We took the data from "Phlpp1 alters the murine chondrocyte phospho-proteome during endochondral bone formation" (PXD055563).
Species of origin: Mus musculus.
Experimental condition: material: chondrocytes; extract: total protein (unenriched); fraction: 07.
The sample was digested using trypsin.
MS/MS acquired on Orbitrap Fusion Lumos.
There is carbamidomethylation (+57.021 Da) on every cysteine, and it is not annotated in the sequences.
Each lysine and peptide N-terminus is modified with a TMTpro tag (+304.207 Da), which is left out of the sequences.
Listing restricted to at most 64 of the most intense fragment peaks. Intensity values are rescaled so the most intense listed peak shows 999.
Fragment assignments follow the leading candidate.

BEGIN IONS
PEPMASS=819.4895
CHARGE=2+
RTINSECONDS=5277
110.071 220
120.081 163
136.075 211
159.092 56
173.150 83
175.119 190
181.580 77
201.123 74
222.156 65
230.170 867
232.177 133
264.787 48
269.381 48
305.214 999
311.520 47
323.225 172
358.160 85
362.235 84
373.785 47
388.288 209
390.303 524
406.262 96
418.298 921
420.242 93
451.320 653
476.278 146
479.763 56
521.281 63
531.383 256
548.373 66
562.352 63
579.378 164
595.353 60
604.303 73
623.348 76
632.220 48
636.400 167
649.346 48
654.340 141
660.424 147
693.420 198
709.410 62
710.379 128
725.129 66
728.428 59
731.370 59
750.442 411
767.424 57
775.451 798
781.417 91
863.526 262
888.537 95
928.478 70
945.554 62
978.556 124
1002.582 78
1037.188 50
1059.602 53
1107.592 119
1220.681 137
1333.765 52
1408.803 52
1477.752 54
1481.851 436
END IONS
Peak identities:
- 451.320: y1 +K
- 579.378: y2 +Q
- 636.400: y3 +G
- 693.420: y4 +G
- 750.442: y5 +G
- 863.526: y6 +I
- 978.556: y7 +D
- 1107.592: y8 +E
- 1220.681: y9 +L
- 418.298: b1 +I
- 531.383: b2 +L
- 660.424: b3 +E
- 775.451: b4 +D
- 888.537: b5 +I
- 945.554: b6 +G
- 1002.582: b7 +G
- 1059.602: b8 +G
- 562.352: y2-NH3
- 390.303: a1
- 358.160: internal LED
- 305.214: tag ion
Candidates, best first: {"ILEDIGGGQK": "99%"}
Chemical formula: C60[13C]14H126N14[15N]4O22 | Calculated monoisotopic mass: 1636.9645 Da | Share of listed intensity explained: 56% | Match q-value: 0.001 | Protein match: Plastin-2 (Lcp1, Q61233) | Location: 506-515 | Protein's organism: Mus musculus